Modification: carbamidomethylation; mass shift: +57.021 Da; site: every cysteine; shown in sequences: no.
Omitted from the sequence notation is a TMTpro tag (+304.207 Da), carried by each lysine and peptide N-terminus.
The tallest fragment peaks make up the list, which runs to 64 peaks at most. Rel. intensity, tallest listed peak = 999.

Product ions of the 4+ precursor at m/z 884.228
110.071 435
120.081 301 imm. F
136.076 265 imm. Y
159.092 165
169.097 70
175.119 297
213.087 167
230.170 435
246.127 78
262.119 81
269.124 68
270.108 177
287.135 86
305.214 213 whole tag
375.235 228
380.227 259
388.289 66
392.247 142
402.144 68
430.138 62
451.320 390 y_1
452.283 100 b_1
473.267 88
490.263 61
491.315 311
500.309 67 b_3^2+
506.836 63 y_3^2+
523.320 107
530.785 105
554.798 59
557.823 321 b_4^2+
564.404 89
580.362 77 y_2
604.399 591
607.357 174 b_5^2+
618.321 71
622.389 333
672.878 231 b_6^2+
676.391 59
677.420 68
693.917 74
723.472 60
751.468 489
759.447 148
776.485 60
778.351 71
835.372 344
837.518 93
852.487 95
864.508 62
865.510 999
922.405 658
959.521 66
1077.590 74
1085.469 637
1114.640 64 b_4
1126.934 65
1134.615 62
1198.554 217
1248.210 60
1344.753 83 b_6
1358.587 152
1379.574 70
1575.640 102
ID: FKDDVMPATYCEIDLDKEK
Est. probability: 90%
Formula: C133[13C]28H257N27[15N]8O47S2
Intensity explained: 20%
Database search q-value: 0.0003
Species: Homo sapiens
Neutral mass: 3532.883 Da
Another precursor seems to contribute: SVLFNPDGCCLYSGCQDSLR (3+, m/z 884.74): 175.12 y_1, 375.24 y_3, 490.26 y_4, 491.32 b_2, 604.40 b_3, 618.32 y_5, 751.47 b_4, 778.35 y_6, 835.37 y_7, 865.51 b_5, 922.41 y_8, 1077.59 b_7, 1085.47 y_9, 1134.62 b_8, 1198.55 y_10, 1358.59 y_11, 1575.64 y_13

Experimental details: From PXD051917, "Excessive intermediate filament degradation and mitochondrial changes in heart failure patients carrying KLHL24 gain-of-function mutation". The sample is from Homo sapiens. Cleavage enzyme: trypsin. The fragmentation method was HCD, and the measurements were made on Orbitrap Exploris 480.